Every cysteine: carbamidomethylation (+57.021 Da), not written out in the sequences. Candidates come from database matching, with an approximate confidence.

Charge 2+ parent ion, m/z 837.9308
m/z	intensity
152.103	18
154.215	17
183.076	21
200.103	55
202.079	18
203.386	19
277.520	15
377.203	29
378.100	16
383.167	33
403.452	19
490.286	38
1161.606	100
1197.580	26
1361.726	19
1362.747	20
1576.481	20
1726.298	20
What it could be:
1) AQNSISQEVDILTEK: 90%
Elemental formula: C70H119N19O28
Explained intensity: 59%
Bond coverage: 5 of 14
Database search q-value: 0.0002
Observed mass: 1673.847 Da
Stretches of unproven order: A1-Q2, S4-I5, S6-I11, T13-K15
Peak annotations:
152.103	18	?
154.215	17	?
183.076	21	b(2)-NH3+
200.103	55	b(2)+
202.079	18	?
203.386	19	?
277.520	15	?
377.203	29	y(3)+
378.100	16	?
383.167	33	b(4)-H2O+
403.452	19	?
490.286	38	y(4)+
1161.606	100	y(10)+
1197.580	26	?
1361.726	19	y(12)+
1362.747	20	?
1576.481	20	?
1726.298	20	?

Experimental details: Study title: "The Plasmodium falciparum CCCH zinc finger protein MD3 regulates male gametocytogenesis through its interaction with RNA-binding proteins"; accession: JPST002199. The sample: organism: Plasmodium falciparum. Digestion of the proteins employed trypsin. The peptide ions were fragmented by HCD.